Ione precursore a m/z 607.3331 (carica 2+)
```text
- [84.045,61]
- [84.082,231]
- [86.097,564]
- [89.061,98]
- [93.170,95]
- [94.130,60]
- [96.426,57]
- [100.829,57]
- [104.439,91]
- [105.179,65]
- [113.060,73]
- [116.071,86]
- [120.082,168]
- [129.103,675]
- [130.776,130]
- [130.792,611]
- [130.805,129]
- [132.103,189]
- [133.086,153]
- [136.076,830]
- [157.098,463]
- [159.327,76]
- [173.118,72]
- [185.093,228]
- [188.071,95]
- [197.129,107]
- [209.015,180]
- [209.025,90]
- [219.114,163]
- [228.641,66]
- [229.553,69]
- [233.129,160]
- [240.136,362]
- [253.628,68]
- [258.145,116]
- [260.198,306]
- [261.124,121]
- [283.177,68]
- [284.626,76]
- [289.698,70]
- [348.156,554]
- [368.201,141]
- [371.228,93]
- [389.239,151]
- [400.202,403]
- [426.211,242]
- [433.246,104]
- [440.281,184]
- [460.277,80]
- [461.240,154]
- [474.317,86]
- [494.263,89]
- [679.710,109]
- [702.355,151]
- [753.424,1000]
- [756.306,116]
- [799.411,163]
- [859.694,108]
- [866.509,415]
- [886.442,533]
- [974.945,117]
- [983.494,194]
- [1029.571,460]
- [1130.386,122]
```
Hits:
* SPYLPRGDPVL	99%
Mods: none | Theoretical neutral mass: 1212.6503 Da | Precursor mass error: +1.1 ppm | Explained intensity: 48% | Protein match: Vacuolar protein sorting-associated protein 41 homolog (VPS41, P49754) | Protein positions: 446-456
Peak assignments: y1 132.10, y7 753.42, y8 866.51, y9 1029.57, b2 185.09, b3 348.16, b4 461.24, b8 886.44, b9 983.49, a2 157.10, a4 433.25, internal-PV 197.13, internal-PY-CO 233.13, internal-PY 261.12, internal-PRGD 426.21, Imm-L/I 86.10, Imm-Y 136.08

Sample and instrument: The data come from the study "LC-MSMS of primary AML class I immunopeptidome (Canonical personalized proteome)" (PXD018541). Sample: Homo sapiens. The sample: material: leukemic blasts; clinical group: acute myeloid leukemia; extract: MHC class I peptides. Prep note: protease digestion skipped. Acquisition was done on Q Exactive HF.